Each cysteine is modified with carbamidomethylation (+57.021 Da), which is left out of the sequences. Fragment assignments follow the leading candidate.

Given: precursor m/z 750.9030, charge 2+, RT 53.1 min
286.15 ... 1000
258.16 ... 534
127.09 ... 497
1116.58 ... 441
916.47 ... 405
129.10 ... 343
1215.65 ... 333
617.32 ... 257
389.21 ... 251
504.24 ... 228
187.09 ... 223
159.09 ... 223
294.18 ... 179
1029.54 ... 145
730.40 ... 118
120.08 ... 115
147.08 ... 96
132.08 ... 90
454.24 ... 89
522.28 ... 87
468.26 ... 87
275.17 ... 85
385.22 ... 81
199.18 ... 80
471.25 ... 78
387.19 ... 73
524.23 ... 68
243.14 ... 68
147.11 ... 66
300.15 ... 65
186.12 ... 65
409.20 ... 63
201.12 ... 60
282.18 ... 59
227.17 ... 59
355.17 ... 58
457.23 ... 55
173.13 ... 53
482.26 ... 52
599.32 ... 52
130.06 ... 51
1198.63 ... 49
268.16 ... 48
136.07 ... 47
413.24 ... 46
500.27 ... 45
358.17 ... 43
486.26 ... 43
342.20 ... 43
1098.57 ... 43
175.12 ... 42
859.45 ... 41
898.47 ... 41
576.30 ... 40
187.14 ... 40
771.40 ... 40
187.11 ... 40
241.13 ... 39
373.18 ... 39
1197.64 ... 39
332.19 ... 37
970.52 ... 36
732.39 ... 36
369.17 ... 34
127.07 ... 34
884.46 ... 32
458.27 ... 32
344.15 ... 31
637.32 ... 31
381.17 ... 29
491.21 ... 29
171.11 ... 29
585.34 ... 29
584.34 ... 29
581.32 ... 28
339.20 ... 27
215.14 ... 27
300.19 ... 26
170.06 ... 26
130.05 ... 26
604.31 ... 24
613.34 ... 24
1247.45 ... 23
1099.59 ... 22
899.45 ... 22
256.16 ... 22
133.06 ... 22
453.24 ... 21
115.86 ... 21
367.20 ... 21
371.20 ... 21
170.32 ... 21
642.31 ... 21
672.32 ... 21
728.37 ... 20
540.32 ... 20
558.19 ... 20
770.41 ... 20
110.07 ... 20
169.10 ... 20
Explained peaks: y1 147.08, y2 275.17, y3 332.19, y4 389.21, y5 504.24, y6 617.32, y7 730.40, y8 859.45, y9 916.47, y10 1029.54, y11 1116.58, y12 1215.65, b2 286.15, b3 385.22, b5 585.34, b7 771.40, y1-NH3 130.05, y4-H2O 371.20, y9-NH3 899.45, y11-H2O 1098.57, y12-H2O 1197.64, y12-NH3 1198.63, y12-H2O^2 599.32, b4-H2O 454.24, a2 258.16, VS-H2O internal 169.10, LG internal 171.11, SL-CO internal 173.13, GK internal 186.12, VS internal 187.11, IL-CO internal 199.18, SL internal 201.12, IL internal 227.17, GGK internal 243.14, VSL-H2O internal 282.18, LGE internal 300.15, VSL internal 300.19, ILD internal 342.20, WVS-H2O internal 355.17, DGGK internal 358.17, WVS internal 373.18, SLGE internal 387.19, LGEI internal 413.24, W immonium 159.09
Potential peptides: {"VWVSLGEILDGGKQ": "very high"}
Modified residues: none | Precursor mass error: -4.6 ppm | Bonds covered: 12 of 13 | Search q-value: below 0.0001 | Order taken from the database: V1-W2

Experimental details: The proteins underwent trypsin digestion. Data were collected with HCD fragmentation on Orbitrap Exploris 480.